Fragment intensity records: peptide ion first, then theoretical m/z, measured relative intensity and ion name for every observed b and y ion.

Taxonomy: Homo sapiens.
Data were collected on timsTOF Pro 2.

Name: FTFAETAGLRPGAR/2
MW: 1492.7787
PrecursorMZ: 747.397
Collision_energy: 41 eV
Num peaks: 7
400.230 100 y4
898.522 46 y9
938.462 45 b9
1027.564 41 y10
1094.563 58 b10
1098.601 39 y11
1245.670 69 y12

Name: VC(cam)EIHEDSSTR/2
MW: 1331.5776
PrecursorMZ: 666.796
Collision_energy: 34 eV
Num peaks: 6
502.233 88 b4
565.258 100 y5
694.300 7 y6
831.359 48 y7
944.443 89 y8
1073.486 55 y9

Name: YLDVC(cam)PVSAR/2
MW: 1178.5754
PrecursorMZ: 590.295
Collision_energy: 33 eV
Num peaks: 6
392.182 66 b3
529.309 51 y5
689.340 100 y6
788.408 46 y7
903.435 51 y8
1016.519 64 y9

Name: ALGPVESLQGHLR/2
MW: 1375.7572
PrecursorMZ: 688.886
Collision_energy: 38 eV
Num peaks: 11
339.203 35 b4
438.271 45 b5
482.283 29 y4
610.342 33 y5
723.426 47 y6
810.458 79 y7
939.501 100 y8
1038.569 19 y9
1089.569 8 b11
1135.622 42 y10
1192.643 38 y11

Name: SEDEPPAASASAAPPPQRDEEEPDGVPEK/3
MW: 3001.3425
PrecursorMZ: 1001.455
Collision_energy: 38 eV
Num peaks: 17
332.109 39 b3
373.208 39 y3
461.151 44 b4
558.204 47 b5
644.325 24 y6
797.331 29 b8
870.420 27 y8
884.363 29 b9
909.929 100 y16^2
945.447 46 y17^2
1002.451 40 b20^2
1066.972 86 b21^2
1103.517 42 y21^2
1184.507 19 b13
1271.606 39 y25^2
1281.559 25 b14
1393.641 54 y27^2

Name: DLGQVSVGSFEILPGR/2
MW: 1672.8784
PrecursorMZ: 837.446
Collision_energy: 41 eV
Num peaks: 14
329.193 62 y3
414.198 100 b4
442.277 59 y4
513.267 40 b5
555.361 25 y5
600.299 31 b6
684.404 41 y6
699.367 20 b7
831.472 25 y7
918.504 17 y8
975.526 43 y9
1074.594 18 y10
1119.532 14 b11
1161.626 24 y11

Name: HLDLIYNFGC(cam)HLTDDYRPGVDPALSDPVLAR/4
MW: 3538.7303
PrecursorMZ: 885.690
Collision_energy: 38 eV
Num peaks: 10
366.177 30 b3
555.361 100 y5
592.345 39 b5
742.361 37 b12^2
757.420 44 y7
869.452 30 b7
870.504 29 y8
907.912 52 b15^2
941.541 27 y9
1038.594 4 y10

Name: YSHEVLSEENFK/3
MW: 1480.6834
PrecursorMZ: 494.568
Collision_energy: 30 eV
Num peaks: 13
294.181 30 y2
388.162 18 b3
517.204 62 b4
537.267 47 y4
616.273 68 b5
659.817 15 y11^2
666.309 40 y5
668.296 11 b11^2
729.357 29 b6
753.341 100 y6
816.389 24 b7
866.425 41 y7
965.494 13 y8